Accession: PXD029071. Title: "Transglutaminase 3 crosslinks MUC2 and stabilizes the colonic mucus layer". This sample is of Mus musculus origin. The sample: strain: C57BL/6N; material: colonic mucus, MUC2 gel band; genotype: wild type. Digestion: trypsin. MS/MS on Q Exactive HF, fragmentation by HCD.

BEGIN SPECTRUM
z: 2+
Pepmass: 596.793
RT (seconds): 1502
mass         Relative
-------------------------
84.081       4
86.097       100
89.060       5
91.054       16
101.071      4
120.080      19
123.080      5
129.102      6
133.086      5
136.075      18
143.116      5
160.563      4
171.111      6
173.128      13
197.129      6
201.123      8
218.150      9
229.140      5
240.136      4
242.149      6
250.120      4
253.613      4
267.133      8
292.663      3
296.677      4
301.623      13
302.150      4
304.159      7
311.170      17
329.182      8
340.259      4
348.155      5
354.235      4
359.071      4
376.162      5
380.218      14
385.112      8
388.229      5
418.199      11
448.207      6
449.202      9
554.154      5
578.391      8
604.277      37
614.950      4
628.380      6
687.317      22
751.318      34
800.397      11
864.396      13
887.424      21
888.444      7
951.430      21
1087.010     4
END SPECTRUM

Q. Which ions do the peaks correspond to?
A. 304.159 y2, 418.199 y3, 604.277 y4, 751.318 y5, 376.162 y5++, 864.396 y6, 951.430 y7, 242.149 b3, 329.182 b4, 687.317 y5-CH4SO, 800.397 y6-CH4SO, 311.170 b4-H2O, 101.071 a2, 143.116 int. GL-CO, 171.111 int. GL, 173.128 int. LS-CO, 201.123 int. LS, 348.155 int. SLM[+15.9949], 86.097 immonium L/I

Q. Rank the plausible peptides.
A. AGLSLM[+15.9949]WNRE
Reliability: 0.99

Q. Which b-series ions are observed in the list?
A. b3 and b4.